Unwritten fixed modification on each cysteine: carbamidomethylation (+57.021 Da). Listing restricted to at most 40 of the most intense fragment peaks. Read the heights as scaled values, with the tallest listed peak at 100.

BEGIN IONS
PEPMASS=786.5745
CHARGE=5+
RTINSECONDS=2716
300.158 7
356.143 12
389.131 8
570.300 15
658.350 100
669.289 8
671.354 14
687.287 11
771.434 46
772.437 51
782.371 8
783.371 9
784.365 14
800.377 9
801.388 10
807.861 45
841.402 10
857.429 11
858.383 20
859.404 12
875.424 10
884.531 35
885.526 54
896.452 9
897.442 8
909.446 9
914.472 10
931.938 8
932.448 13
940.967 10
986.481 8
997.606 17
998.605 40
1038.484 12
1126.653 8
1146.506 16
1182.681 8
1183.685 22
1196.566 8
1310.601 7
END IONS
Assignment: NIVHGSDSVESANKEISLWFTPEEICEWTSAQHK (prob. 90%)
Calculated mass: 3927.8374 Da
Mass error: -0.3 ppm
Explained intensity: 32%
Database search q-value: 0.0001
Species: Toxoplasma gondii
Precursor neutral mass: 3927.836 Da
Residues the ladder does not order: N1-V9, S11-A12, K14-E15, I16-L18, P22-I25, S30-K34
Assigned peaks:
* 356.143 = int PEE
* 570.300 = y5
* 671.354 = y6
* 784.365 = b15 2+
* 807.861 = y13 2+
* 857.429 = y7
* 858.383 = y14 2+
* 875.424 = b17-H2O 2+
* 909.446 = b9
* 931.938 = y15 2+
* 932.448 = b18-NH3 2+
* 940.967 = b18 2+
* 986.481 = y8
* 1038.484 = b10
* 1146.506 = y9
* 1196.566 = b12
* 1310.601 = b13

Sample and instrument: The biological material was derived from Toxoplasma gondii GT1. Sample details: material: tachyzoites. The sample was digested using trypsin. The experiment used Q Exactive as its mass spectrometer.